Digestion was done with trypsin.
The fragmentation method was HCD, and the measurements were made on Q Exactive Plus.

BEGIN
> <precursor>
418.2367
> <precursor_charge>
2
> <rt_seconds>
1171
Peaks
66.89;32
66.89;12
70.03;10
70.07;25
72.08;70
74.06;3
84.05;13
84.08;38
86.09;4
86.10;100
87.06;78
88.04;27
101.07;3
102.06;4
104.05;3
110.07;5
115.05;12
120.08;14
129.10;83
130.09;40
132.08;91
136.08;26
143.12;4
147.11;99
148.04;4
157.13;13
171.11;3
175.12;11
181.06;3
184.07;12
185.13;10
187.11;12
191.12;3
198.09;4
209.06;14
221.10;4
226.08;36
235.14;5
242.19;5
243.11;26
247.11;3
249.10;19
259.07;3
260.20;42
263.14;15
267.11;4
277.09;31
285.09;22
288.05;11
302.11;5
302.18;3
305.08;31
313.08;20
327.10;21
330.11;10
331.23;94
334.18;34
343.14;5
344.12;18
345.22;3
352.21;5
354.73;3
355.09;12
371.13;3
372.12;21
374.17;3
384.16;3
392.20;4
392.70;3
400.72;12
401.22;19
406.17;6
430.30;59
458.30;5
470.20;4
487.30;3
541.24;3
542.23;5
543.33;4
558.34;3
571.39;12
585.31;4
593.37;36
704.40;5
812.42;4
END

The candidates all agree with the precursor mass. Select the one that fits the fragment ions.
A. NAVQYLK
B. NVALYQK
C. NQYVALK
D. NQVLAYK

The answer is C. Matched b and y ions: 2 for A, 1 for B, 7 for C and 3 for D.

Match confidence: 99%
Ions assigned:
mz,ion
72.08,Imm-V
84.05,Imm-Q-NH3
84.08,Imm-K-NH3
86.10,Imm-L/I
87.06,a1
101.07,Imm-Q
129.10,y1-H2O
130.09,y1-NH3
136.08,Imm-Y
143.12,int(VA-CO)
147.11,y1
157.13,int(AL-CO)
171.11,int(VA)
185.13,int(AL)
226.08,b2-NH3
235.14,int(YV-CO)
242.19,y2-H2O
243.11,b2
260.20,y2
263.14,int(YV)
331.23,y3
334.18,int(YVA)
406.17,b3
430.30,y4
593.37,y5
704.40,y6-NH3